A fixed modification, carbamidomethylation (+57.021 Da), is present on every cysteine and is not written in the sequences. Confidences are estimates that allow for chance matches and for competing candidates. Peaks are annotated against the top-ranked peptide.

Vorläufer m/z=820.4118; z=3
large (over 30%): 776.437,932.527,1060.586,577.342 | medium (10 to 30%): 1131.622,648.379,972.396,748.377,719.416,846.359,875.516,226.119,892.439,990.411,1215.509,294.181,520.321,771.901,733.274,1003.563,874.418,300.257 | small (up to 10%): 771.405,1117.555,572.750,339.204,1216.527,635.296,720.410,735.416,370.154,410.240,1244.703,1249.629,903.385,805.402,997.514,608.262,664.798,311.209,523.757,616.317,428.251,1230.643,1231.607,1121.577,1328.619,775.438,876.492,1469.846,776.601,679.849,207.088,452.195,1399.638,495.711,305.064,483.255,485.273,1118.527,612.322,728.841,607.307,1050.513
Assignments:
| m/z | ion |
|---|---|
| 520.321 | y4 |
| 577.342 | y5 +G |
| 648.379 | y6 +A |
| 719.416 | y7 +A |
| 776.437 | y8 +G |
| 875.516 | y9 +V |
| 932.527 | y10 +G |
| 1003.563 | y11 +A |
| 1060.586 | y12 +G |
| 1131.622 | y13 +A |
| 1244.703 | y14 +L |
| 735.416 | y17++ +PGA |
| 305.064 | b2 +HS[Phospho] |
| 733.274 | b6 |
| 846.359 | b7 +L |
| 903.385 | b8 +G |
| 452.195 | b8++ |
| 990.411 | b9 +S |
| 495.711 | b9++ |
| 572.750 | b11++ +PG |
| 1215.509 | b12 +A |
| 608.262 | b12++ |
| 1328.619 | b13 +L |
| 664.798 | b13++ |
| 1399.638 | b14 +A |
| 728.841 | b15++ +G |
| 207.088 | b2-H3PO4 |
| 370.154 | b3-H3PO4 |
| 635.296 | b6-H3PO4 |
| 748.377 | b7-H3PO4 |
| 805.402 | b8-H3PO4 |
| 892.439 | b9-H3PO4 |
| 972.396 | b9-H2O |
| 523.757 | b11-H3PO4++ |
| 1117.555 | b12-H3PO4 |
| 1230.643 | b13-H3PO4 |
| 679.849 | b15-H3PO4++ |
| 226.119 | internal PGA |
| 339.204 | internal PALG |
| 410.240 | internal PGALA |
Matches: {"HS[Phospho]YPPALGSPGALAGAGVGAAGPLER[Label:13C(6)]": "high"}
PTMs: phosphorylation on S2 and a heavy SILAC label on R26; Formula: C99[13C]6H166N31O35P; Calculated mass: 2458.2102 Da; Precursor mass error: +1.4 ppm; Matched intensity: 80%; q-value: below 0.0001; Source protein: LIM domain-containing protein ajuba (AJUBA, Q96IF1); Location: 229-254; Protein's organism: Homo sapiens; Residues whose order the peaks leave open: H1-S2, Y3-A6, P10-G11, P23-R26

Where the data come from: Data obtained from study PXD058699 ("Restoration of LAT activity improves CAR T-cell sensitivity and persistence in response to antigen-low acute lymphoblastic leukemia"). organism=Homo sapiens. Sample conditions: strain: Jurkat (CD22BBz CAR clone) co-incubated with NALM6; material: cells; time: 15 min co-incubation; extract: phosphopeptides (TiO2 and Fe-NTA enrichment); fraction: high pH fraction 5. Protein cleavage by trypsin. Precursors were fragmented using HCD; instrument: Q Exactive HF-X.